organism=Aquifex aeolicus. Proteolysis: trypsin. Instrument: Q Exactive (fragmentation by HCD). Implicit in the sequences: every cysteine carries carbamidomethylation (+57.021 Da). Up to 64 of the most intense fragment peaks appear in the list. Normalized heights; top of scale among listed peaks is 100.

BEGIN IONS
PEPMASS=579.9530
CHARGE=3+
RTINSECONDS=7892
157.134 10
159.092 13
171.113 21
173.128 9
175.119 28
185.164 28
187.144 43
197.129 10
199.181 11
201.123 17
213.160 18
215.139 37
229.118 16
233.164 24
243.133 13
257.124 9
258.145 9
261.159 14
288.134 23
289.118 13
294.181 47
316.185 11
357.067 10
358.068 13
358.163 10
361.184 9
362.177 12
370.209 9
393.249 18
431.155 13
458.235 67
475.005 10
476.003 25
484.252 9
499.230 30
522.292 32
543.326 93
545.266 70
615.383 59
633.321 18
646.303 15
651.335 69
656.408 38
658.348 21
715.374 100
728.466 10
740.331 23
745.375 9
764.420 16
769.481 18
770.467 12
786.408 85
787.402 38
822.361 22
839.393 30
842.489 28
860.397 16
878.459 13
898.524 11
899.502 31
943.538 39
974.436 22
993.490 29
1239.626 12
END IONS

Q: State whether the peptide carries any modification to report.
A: Yes. On the peptide: oxidation on M1.

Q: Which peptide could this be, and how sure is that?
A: M(+15.99)TLHFVDNLEEVFK, very strong, 99%

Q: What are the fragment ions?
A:
197.129: y3^2
294.181: y2
358.163: int EEV
362.177: b3
393.249: y3
499.230: b4
522.292: y4
633.321: y5-H2O
646.303: b5
651.335: y5
745.375: b6
764.420: y6
787.402: y13-NH3^2
860.397: b7
878.459: y7
974.436: b8
993.490: y8
1239.626: y10
Apparently also in the isolation window: LGNYYEVLAGLSPGER, 3+, precursor 579.97. Ions: b2 171.113, y1 175.119, y3 361.184, y4 458.235, y5 545.266, y6 658.348, y7 715.374, b6 740.331, y8 786.408, b7 839.393